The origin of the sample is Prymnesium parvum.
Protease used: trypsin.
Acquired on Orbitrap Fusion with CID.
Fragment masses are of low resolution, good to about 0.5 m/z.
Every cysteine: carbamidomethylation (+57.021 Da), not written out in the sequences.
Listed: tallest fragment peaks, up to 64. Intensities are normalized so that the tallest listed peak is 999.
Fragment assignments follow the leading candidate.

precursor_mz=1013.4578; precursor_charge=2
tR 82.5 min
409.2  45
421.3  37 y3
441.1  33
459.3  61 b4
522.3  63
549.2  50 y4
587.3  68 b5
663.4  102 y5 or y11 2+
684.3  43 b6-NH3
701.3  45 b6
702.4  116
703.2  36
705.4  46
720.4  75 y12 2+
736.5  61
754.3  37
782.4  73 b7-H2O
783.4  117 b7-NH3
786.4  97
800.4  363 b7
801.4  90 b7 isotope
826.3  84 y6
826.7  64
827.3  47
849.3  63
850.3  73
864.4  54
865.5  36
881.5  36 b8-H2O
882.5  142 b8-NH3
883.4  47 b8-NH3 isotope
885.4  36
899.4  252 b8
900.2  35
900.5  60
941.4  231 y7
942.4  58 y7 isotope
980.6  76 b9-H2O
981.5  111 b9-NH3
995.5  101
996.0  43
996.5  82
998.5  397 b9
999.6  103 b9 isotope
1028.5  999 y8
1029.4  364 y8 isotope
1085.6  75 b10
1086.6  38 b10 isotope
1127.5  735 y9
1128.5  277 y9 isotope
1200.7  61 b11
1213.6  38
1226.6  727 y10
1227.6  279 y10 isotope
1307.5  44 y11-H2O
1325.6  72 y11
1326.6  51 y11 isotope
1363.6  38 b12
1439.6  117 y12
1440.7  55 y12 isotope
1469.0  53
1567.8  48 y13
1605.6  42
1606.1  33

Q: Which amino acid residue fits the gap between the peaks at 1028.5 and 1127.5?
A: The two peaks differ by 99.0; this matches valine (V), residue mass 99.1.

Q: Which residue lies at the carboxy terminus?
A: Arginine (R)

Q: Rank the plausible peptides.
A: TDIEQNVVVSDYNQMDR (0.99)

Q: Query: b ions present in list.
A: b4, b5, b6, b7, b8, b9, b10, b11 and b12.

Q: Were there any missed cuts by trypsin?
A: No, none.